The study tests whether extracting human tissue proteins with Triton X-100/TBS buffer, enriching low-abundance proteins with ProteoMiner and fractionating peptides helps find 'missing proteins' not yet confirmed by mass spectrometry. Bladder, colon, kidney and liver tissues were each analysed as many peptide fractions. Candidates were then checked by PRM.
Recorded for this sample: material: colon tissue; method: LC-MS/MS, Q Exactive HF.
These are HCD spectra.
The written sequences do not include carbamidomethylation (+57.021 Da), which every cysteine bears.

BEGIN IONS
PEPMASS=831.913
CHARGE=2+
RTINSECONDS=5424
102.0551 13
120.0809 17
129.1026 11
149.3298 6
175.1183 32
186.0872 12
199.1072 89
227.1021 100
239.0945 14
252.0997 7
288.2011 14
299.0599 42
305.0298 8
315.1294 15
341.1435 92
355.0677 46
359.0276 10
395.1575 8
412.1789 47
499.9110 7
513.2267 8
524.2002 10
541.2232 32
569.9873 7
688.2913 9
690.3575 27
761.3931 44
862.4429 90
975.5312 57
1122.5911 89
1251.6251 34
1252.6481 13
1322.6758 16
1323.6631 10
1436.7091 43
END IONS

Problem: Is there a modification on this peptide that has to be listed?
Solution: Modifications to report: none.

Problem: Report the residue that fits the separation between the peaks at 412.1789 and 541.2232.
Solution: Here the gap is 129.0443, a match for glutamate (E) with its residue mass of 129.0426.

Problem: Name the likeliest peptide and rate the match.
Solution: {"PENAEFLTALCELR": 0.99}

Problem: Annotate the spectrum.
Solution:
175.12,y1
288.20,y2
690.36,y5
761.39,y6
862.44,y7
975.53,y8
1122.59,y9
1251.63,y10
1322.68,y11
1436.71,y12
227.10,b2
341.14,b3
412.18,b4
541.22,b5
688.29,b6
395.16,b4-NH3
524.20,b5-NH3
199.11,a2
513.23,a5
186.09,int. NA
315.13,int. ENA
102.06,imm E
120.08,imm F